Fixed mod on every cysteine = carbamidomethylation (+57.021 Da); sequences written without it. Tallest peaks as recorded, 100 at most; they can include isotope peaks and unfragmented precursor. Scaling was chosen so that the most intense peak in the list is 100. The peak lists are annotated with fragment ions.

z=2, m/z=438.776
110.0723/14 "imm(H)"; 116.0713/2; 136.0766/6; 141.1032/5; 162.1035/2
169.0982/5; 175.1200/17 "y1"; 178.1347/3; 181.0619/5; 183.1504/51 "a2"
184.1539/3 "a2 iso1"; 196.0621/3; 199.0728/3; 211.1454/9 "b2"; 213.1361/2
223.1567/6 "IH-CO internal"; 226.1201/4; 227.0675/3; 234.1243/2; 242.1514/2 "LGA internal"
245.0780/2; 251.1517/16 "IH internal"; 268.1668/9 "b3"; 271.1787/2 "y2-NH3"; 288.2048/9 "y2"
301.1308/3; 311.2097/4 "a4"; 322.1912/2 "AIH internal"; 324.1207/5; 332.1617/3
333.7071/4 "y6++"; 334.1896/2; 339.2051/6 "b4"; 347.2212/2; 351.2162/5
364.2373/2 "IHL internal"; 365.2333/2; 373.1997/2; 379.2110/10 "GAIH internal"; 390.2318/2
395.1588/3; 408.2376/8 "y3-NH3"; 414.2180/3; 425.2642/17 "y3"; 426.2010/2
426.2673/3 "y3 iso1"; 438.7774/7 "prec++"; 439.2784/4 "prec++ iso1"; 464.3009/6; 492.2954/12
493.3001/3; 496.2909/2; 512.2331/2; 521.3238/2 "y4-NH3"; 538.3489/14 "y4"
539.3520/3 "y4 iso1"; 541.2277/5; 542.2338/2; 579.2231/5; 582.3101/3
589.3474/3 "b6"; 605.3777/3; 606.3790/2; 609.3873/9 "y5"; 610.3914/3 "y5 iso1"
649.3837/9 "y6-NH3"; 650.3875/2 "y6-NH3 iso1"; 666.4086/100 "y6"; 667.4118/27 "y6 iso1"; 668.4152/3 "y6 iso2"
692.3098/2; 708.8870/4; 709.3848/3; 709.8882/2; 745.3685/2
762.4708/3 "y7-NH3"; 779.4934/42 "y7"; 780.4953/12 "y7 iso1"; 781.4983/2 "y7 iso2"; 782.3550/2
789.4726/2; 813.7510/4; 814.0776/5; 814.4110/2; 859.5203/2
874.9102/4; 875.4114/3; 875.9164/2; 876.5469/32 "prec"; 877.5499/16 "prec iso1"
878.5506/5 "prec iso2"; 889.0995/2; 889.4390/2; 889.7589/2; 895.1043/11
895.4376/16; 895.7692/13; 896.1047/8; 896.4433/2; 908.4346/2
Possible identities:
1. PLGAIHLR [firm, 99%]
Mods: none
Formula: C40H69N13O9
Calculated monoisotopic mass: 875.5341 Da
Intensity explained: 69%
Bond coverage: 7 of 7
Organism: Homo sapiens
Observed mass: 875.537 Da
Order not fixed by the main ion series: none

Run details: Source species: Homo sapiens. Fragmentation type: HCD.